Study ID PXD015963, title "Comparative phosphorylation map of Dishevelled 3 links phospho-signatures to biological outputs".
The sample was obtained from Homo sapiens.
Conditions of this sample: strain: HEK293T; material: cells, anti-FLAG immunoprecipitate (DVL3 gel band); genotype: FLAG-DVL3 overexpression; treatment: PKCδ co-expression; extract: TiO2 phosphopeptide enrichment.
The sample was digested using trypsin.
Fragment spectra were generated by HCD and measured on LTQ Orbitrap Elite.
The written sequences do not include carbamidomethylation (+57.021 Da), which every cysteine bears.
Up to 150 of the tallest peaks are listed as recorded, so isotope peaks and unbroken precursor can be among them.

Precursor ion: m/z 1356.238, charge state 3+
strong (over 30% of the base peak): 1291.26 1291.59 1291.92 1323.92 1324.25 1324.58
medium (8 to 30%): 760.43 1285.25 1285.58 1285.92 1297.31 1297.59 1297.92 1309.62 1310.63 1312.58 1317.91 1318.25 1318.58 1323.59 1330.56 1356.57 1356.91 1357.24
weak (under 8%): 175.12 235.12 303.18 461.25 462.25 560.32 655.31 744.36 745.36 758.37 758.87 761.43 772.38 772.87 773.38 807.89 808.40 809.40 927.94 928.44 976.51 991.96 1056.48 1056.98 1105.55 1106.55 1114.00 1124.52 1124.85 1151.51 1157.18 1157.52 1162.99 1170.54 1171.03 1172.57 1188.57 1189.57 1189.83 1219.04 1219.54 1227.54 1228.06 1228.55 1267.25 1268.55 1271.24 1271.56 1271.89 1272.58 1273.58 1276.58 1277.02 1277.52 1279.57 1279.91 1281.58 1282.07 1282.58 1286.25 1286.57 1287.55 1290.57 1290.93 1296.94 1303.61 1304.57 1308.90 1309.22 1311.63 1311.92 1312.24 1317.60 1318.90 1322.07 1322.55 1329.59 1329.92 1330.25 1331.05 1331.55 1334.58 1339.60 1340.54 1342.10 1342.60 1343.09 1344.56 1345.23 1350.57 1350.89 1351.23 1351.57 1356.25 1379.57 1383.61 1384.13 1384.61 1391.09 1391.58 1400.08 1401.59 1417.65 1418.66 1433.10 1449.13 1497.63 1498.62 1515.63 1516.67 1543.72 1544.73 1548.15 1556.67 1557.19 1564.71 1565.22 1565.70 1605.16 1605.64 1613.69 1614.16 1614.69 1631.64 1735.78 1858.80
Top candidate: TGGIGDSRPPSFHPHAGGGS[Phospho]QENLDNDT[Phospho]ETDSLVSAQR 0.98
Explained intensity: 21% | Cleavages seen: 17 of 37 | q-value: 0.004 | Taxon: Homo sapiens
Matched peaks: 175.12 y1, 303.18 y2, 461.25 y4, 462.25 y4 13C, 560.32 y5, 655.31 b13²⁺, 744.36 b8, 745.36 b8 13C, 760.43 y7, 761.43 y7 13C, 772.38 b15²⁺, 772.87 b15²⁺ 13C, 773.38 b15²⁺ 13C2, 807.89 b16²⁺, 808.40 b16²⁺ 13C, 927.94 b20-H3PO4²⁺, 928.44 b20-H3PO4²⁺ 13C, 976.51 y9, 991.96 b21-H3PO4²⁺, 1056.48 b22-H3PO4²⁺, 1056.98 b22-H3PO4²⁺ 13C, 1105.55 y10, 1106.55 y10 13C, 1172.57 b12, 1188.57 y11-H3PO4, 1189.57 y11-H3PO4 13C, 1219.04 b24²⁺, 1219.54 b24²⁺ 13C, 1227.54 b25-H3PO4²⁺, 1268.55 y11-H2O, 1303.61 y12-H3PO4, 1309.62 b13, 1310.63 b13 13C, 1311.63 b13 13C2, 1323.59 p-H3PO4³⁺, 1330.56 y25-H3PO4²⁺, 1331.05 y25-H3PO4²⁺ 13C, 1331.55 y25-H3PO4²⁺ 13C2, 1342.10 b27-H3PO4²⁺, 1342.60 b27-H3PO4²⁺ 13C, 1343.09 b27-H3PO4²⁺ 13C2, 1350.57 p-NH3³⁺, 1356.25 p³⁺, 1379.57 y25²⁺, 1391.09 b27²⁺, 1391.58 b27²⁺ 13C, 1401.59 y12, 1417.65 y13-H3PO4, 1418.66 y13-H3PO4 13C, 1497.63 y13-H2O, 1515.63 y13, 1543.72 b15, 1544.73 b15 13C, 1605.16 b31-H3PO4²⁺, 1613.69 y29²⁺